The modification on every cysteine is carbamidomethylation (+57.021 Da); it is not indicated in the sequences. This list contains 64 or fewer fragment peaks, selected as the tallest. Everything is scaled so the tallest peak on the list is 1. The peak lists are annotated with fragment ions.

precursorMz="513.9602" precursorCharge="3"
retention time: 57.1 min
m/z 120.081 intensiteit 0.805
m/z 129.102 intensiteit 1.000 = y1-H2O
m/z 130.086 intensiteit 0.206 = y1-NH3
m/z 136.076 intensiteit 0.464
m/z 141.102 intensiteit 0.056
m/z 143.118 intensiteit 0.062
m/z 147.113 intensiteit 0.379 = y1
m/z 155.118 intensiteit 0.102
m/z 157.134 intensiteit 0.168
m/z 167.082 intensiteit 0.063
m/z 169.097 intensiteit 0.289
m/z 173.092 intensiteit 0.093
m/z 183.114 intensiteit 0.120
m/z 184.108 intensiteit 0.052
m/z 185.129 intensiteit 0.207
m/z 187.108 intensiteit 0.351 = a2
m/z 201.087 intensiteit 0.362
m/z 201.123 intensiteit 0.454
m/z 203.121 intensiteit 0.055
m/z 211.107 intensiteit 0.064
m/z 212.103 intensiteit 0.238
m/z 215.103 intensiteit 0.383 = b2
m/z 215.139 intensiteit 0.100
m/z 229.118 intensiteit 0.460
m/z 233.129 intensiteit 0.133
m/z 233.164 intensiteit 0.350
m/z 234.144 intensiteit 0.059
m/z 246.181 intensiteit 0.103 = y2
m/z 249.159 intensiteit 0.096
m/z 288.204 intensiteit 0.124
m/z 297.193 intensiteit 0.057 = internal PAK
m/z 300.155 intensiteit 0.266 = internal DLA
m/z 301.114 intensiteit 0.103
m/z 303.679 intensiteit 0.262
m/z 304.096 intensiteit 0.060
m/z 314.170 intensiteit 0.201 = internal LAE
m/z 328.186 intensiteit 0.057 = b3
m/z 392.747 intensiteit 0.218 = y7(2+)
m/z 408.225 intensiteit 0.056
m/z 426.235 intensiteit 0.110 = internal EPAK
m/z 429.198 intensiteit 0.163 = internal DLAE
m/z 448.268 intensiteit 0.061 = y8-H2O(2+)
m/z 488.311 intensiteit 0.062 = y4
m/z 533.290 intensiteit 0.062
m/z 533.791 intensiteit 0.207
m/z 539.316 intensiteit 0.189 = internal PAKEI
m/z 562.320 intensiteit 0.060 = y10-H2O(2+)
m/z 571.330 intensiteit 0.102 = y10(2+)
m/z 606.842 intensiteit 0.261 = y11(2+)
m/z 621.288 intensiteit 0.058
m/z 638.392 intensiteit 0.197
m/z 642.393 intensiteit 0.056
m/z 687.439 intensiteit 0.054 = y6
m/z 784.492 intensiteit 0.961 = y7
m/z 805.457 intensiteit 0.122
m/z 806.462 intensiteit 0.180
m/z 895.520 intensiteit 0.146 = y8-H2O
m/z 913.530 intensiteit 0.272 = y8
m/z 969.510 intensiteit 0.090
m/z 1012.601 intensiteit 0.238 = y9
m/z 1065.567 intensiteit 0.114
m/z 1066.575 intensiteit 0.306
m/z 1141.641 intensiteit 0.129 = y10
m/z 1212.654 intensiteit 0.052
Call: VDLAEVEPAKEIVK
Confidence: 99%
PTMs: none | Calculated mass: 1538.8556 Da | Error: +2.1 ppm | Bonds covered: 10 of 13 | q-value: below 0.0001 | Taxon: Streptococcus mutans | Observed mass: 1538.859 Da | Order not shown by the fragments: V1-D2, A9-K10, E11-I12

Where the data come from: Organism: Streptococcus mutans serotype C. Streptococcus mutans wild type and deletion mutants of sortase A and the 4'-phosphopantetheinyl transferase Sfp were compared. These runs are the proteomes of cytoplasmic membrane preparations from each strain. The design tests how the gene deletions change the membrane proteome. Sample details: material: cytoplasmic membrane; medium: Terleckyj defined medium; genotype: wild type. enzyme=trypsin. For these measurements the instrument was Q Exactive HF.